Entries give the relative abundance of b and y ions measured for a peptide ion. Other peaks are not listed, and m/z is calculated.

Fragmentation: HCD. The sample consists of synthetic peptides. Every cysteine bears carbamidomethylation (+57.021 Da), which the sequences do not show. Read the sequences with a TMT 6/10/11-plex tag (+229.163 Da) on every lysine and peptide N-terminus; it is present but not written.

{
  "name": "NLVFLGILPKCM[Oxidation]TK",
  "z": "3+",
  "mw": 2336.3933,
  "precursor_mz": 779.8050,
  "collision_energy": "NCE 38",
  "mass": [556.3656,457.2972,344.2131,703.4340,873.5396,376.2757,619.8537,986.6236,816.5181,1099.7076,477.3234,777.5128,676.3958,761.4485,1238.7001,891.5247,857.5281,784.3895,817.9905,624.3588,732.9377,941.0590,981.5697,1141.6473],
  "h": [9999,9442,7636,6113,5971,4443,3610,3193,3056,1805,1528,1389,1250,972,972,695,555,417,417,278,278,278,278,139],
  "assignment": ["b3","b2","b1","b4","b6","y1","y6^2","b7","b5","b8","y2","b10^2","y7^2","y9^2","y6","y11^2","b11^2","y4","y10^2","y3","y8^2","y12^2","b13^2","y5"]
}

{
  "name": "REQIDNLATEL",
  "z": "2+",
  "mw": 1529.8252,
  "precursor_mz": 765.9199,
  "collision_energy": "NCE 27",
  "mass": [700.3726,585.3275,635.8513,436.2454,871.4835,549.8089,1169.6476,362.1922,660.3563,756.4565,493.2668,1098.6105,1270.6953,261.1445,433.2293,643.3725,386.2713,515.3139,985.5264,1399.7379],
  "h": [9999,3999,3701,2300,1899,1700,1200,900,800,700,600,400,400,300,300,300,200,200,200,100],
  "assignment": ["b10^2","b8^2","b9^2","b5^2","b5","b7^2","b8","y3","y6","b4","b6^2","b7","b9","y2","y4","b3","b1","b2","b6","b10"]
}

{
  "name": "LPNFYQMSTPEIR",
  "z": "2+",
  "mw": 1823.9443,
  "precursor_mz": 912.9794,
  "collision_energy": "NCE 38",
  "mass": [343.2543,288.2030,1482.7046,175.1190,514.2984,701.4184,702.3781,833.4186,961.4772,1124.5405,554.3500,864.4817,992.5403,615.3461,1271.6089,1123.5808,1210.6128,1311.6605,1385.6519,440.3070,741.8559,1650.8398],
  "h": [9999,2700,2700,1600,1100,800,600,600,600,600,500,500,500,300,300,200,200,200,200,100,100,100],
  "assignment": ["b1","y2","y12","y1","y4","b4","y6","y7","y8","y9","b3","b5","b6","y5","y10","b7","b8","b9","y11","b2","y12^2","b12"]
}